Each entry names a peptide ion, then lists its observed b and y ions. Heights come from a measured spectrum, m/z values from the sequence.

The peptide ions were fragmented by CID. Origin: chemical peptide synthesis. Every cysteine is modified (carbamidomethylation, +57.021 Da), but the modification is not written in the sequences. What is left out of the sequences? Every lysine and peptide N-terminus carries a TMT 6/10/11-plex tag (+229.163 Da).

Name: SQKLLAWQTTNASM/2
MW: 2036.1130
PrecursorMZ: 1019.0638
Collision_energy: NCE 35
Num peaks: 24
317.20 1 b1
422.17 1 y4
445.26 3 b2
523.22 1 y5
624.27 3 y6
643.41 17 b7++
707.43 67 b8++
752.32 3 y7
757.96 42 b9++
802.52 15 b3
808.48 20 b10++
860.97 1 y13++
865.50 71 b11++
901.02 100 b12++
915.60 31 b4
938.40 7 y8
944.54 85 b13++
1028.69 36 b5
1099.72 66 b6
1285.80 37 b7
1413.86 26 b8
1514.91 7 b9
1592.87 2 y12
1615.96 3 b10

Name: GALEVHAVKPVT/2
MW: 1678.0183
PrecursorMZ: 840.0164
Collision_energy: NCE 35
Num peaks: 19
287.19 1 b1
358.23 4 b2
471.31 4 b3
600.36 22 b4
604.86 1 y9++
673.44 15 y4
682.43 100 b9++
699.42 21 b5
730.95 5 b10++
772.51 8 y5
780.49 50 b11++
843.55 1 y6
907.52 12 b7
980.61 17 y7
1006.59 13 b8
1079.68 6 y8
1208.72 4 y9
1321.80 2 y10
1363.85 2 b9

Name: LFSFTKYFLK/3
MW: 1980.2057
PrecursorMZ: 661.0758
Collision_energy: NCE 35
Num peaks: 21
343.25 29 b1
376.28 32 y1
489.36 39 y2
490.32 28 b2
577.35 23 b3
578.88 21 y5++
591.87 75 b6++
629.40 25 y6++
636.43 35 y3
673.40 39 b7++
702.94 30 y7++
724.42 12 b4
746.93 100 b8++
799.49 35 y4
803.48 29 b9++
819.99 94 y9++
825.47 8 b5
1156.75 3 y5
1257.80 1 y6
1345.79 2 b7
1492.86 2 b8

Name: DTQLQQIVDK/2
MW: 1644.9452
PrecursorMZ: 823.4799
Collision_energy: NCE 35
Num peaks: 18
345.20 19 b1
376.28 99 y1
446.24 9 b2
491.30 27 y2
574.30 28 b3
590.37 37 y3
687.39 30 b4
703.46 26 y4
815.45 37 b5
831.51 10 y5
943.50 38 b6
959.57 22 y6
1056.59 36 b7
1072.66 20 y7
1155.66 26 b8
1200.71 9 y8
1270.68 100 b9
1301.76 19 y9

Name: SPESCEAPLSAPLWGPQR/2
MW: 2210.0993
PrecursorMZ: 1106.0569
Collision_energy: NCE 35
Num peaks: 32
317.20 5 b1
400.23 2 y3
457.25 12 y4
543.30 13 b3
630.33 6 b4
643.33 10 y5
646.86 1 y12++
756.42 3 y6
790.36 10 b5
791.40 2 y14++
853.47 61 y7
919.40 50 b6
924.51 21 y8
947.96 9 y17++
990.44 58 b7
1011.54 24 y9
1087.49 3 b8
1124.62 5 y10
1200.58 14 b9
1221.67 100 y11
1287.61 14 b10
1292.71 48 y12
1358.65 23 b11
1421.75 11 y13
1455.70 1 b12
1568.78 7 b13
1581.78 8 y14
1668.82 17 y15
1754.86 6 b14
1797.86 2 y16
1811.88 3 b15
1894.91 31 y17

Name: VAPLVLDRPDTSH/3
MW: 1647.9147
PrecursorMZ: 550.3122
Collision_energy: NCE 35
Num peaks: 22
156.08 3 y1
230.10 1 y4++
243.11 2 y2
329.24 2 b1
344.16 6 y3
356.67 9 y6++
400.28 5 b2
470.73 4 y8++
520.26 4 y9++
556.24 1 y5
610.41 12 b4
625.33 3 y11++
653.39 58 b10++
660.85 2 y12++
703.91 17 b11++
709.48 9 b5
712.34 2 y6
747.43 100 b12++
822.57 1 b6
827.36 4 y7
937.59 7 b7
940.45 7 y8

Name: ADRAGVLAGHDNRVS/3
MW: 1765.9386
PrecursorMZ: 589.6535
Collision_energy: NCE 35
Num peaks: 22
286.67 1 b3++
364.18 2 y6++
392.69 2 y7++
400.23 1 b6++
416.23 5 b2
428.21 1 y8++
456.78 2 b7++
475.26 46 y4
484.75 1 y9++
492.30 2 b8++
534.28 3 y10++
572.34 5 b3
598.31 2 y12++
646.85 100 b11++
676.36 6 y13++
703.87 3 b12++
727.35 1 y6
784.37 4 y7
799.46 1 b6
855.41 3 y8
968.49 1 y9
1040.60 1 b9

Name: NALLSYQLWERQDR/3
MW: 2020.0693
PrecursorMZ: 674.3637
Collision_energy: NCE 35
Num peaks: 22
287.66 12 y4++
344.21 3 b1
415.25 6 b2
418.20 3 y3
445.22 2 y6++
501.76 2 y7++
528.33 10 b3
565.79 1 y8++
574.31 1 y4
641.42 14 b4
647.32 2 y9++
728.45 9 b5
747.38 4 y11++
802.44 6 b11++
803.92 4 y12++
839.44 5 y13++
866.47 5 b12++
891.51 3 b6
923.99 100 b13++
1019.57 6 b7
1132.66 4 b8
1447.78 4 b10

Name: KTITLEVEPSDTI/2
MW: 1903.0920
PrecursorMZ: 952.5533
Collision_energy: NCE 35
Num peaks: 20
532.26 36 y5
572.87 29 b6++
587.43 4 b1
622.40 31 b7++
661.30 3 y6
686.93 100 b8++
688.48 5 b2
735.45 7 b9++
760.37 1 y7
778.97 5 b10++
801.56 7 b3
836.48 99 b11++
887.01 26 b12++
889.41 1 y8
902.61 7 b4
1015.69 13 b5
1144.73 25 b6
1216.63 2 y11
1243.80 34 b7
1372.85 94 b8

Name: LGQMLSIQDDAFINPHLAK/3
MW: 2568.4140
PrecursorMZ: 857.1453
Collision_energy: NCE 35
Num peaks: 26
343.25 2 b1
349.23 1 y4++
584.86 7 y8++
677.89 10 y10++
794.51 100 y5
859.49 12 b6
908.55 40 y6
956.03 8 y15++
972.57 32 b7
1005.52 13 b16++
1021.64 19 y7
1062.06 14 b17++
1085.58 1 y17++
1097.58 10 b18++
1100.63 10 b8
1114.09 3 y18++
1168.70 7 y8
1215.66 13 b9
1239.74 2 y9
1330.69 20 b10
1354.77 1 y10
1401.72 19 b11
1469.80 2 y11
1548.79 16 b12
1661.88 14 b13
1775.92 21 b14

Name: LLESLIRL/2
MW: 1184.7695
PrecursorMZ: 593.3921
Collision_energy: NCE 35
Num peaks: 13
288.20 4 y2
343.25 31 b1
365.73 2 y6++
401.29 5 y3
456.34 21 b2
514.37 32 y4
527.84 100 b7++
601.40 56 y5
672.41 25 b4
730.45 36 y6
785.50 67 b5
843.53 62 y7
898.58 44 b6

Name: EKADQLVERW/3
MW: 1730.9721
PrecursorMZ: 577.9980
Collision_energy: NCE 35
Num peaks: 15
359.21 3 b1
361.20 4 y2
394.26 1 b3++
415.73 2 y6++
451.77 61 b4++
490.24 1 y3
515.80 100 b5++
589.31 1 y4
621.88 7 b7++
686.40 15 b8++
687.39 6 y9++
702.39 2 y5
764.45 2 b9++
787.51 7 b3
830.45 13 y6

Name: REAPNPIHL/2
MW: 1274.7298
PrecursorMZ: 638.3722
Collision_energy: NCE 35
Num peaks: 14
269.16 19 y2
386.27 3 b1
399.23 3 b5++
447.75 17 b6++
479.30 6 y4
504.30 28 b7++
515.31 5 b2
572.82 100 b8++
586.35 4 b3
690.39 3 y6
761.43 5 y7
797.45 14 b5
894.50 1 b6
1007.58 47 b7